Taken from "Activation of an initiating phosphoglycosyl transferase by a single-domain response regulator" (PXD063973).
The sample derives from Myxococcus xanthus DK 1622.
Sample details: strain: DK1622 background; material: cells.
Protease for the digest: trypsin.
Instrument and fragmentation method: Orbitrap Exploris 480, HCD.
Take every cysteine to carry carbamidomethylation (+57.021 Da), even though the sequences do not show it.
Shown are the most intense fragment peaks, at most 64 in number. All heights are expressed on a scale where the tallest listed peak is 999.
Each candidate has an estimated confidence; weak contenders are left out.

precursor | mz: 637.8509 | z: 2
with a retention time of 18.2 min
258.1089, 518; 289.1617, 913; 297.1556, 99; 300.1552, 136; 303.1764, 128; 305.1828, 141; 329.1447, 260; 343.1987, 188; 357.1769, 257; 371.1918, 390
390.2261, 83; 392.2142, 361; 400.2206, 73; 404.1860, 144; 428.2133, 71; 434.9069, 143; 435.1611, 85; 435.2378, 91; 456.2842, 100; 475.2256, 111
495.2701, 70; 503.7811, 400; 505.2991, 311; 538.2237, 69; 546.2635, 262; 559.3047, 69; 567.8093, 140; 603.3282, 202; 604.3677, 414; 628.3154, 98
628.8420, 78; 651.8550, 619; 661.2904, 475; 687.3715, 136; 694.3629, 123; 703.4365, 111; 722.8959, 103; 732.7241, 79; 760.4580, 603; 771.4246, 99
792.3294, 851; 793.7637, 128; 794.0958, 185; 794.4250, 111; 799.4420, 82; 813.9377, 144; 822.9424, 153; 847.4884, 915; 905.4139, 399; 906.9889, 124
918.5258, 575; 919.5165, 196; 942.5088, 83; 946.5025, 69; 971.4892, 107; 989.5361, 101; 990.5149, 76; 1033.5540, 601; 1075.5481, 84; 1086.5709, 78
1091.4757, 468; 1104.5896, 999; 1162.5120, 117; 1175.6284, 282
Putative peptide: VAADASGVVLSTGK [confident, 99%]
Modified residues: none
Molecular formula: C54H95N15O20
Error: -0.4 ppm
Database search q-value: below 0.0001
Source protein: Cell division protein FtsK (MXAN_5187, Q1D1Y3)
Neutral mass: 1273.687 Da
Residues whose order the peaks leave open: T12-K14
Ions assigned:
258.1089, 518 (AAD internal); 289.1617, 913 (none); 297.1556, 99 (none); 300.1552, 136 (none); 303.1764, 128 (none); 305.1828, 141 (y3); 329.1447, 260 (AADA internal); 343.1987, 188 (SGVV internal); 357.1769, 257 (b4); 371.1918, 390 (none)
390.2261, 83 (none); 392.2142, 361 (y4); 400.2206, 73 (a5); 404.1860, 144 (none); 428.2133, 71 (b5); 434.9069, 143 (none); 435.1611, 85 (none); 435.2378, 91 (none); 456.2842, 100 (none); 475.2256, 111 (none)
495.2701, 70 (none); 503.7811, 400 (none); 505.2991, 311 (y5); 538.2237, 69 (none); 546.2635, 262 (none); 559.3047, 69 (none); 567.8093, 140 (none); 603.3282, 202 (none); 604.3677, 414 (y6); 628.3154, 98 (none)
628.8420, 78 (parent-H2O 2+); 651.8550, 619 (none); 661.2904, 475 (none); 687.3715, 136 (none); 694.3629, 123 (none); 703.4365, 111 (y7); 722.8959, 103 (none); 732.7241, 79 (none); 760.4580, 603 (y8); 771.4246, 99 (none)
792.3294, 851 (none); 793.7637, 128 (none); 794.0958, 185 (none); 794.4250, 111 (none); 799.4420, 82 (none); 813.9377, 144 (none); 822.9424, 153 (none); 847.4884, 915 (y9); 905.4139, 399 (none); 906.9889, 124 (none)
918.5258, 575 (y10); 919.5165, 196 (none); 942.5088, 83 (none); 946.5025, 69 (none); 971.4892, 107 (none); 989.5361, 101 (none); 990.5149, 76 (none); 1033.5540, 601 (y11); 1075.5481, 84 (none); 1086.5709, 78 (y12-H2O)
1091.4757, 468 (none); 1104.5896, 999 (y12); 1162.5120, 117 (none); 1175.6284, 282 (y13)